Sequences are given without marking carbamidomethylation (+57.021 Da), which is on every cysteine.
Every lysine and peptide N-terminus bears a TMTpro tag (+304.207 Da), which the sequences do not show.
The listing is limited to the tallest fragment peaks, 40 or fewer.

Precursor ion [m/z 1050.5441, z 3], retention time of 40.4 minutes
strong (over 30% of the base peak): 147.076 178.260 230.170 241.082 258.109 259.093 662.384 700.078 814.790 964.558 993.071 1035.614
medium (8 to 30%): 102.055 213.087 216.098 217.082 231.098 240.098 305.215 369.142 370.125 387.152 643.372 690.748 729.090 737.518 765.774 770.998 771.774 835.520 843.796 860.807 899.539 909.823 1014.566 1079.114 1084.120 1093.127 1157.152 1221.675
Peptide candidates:
1. KLEKEEEEGISQESSEEEQ [almost certain, 99%]
Calculated mass: 3148.6081 Da | Intensity explained: 46% | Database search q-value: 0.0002
Fragment assignments: 102.055 E immonium | 147.076 y1 | 216.098 int. SQ | 217.082 int. ES | 258.109 y2-H2O | 259.093 y2-NH3 | 305.215 cleaved tag | 387.152 y3-H2O | 737.518 b1 | 770.998 b5^2 | 835.520 b6^2 | 964.558 b8^2 | 993.071 b9^2 | 1084.120 b11-H2O^2 | 1093.127 b11^2 | 1157.152 b12^2 | 1221.675 b13^2

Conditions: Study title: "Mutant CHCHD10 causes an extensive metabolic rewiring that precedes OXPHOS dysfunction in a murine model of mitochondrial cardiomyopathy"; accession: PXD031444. Sample source (organism): Mus musculus. Recorded for this sample: material: heart. Proteolysis was carried out with trypsin. Fragment spectra were generated by HCD and measured on Orbitrap Fusion Lumos.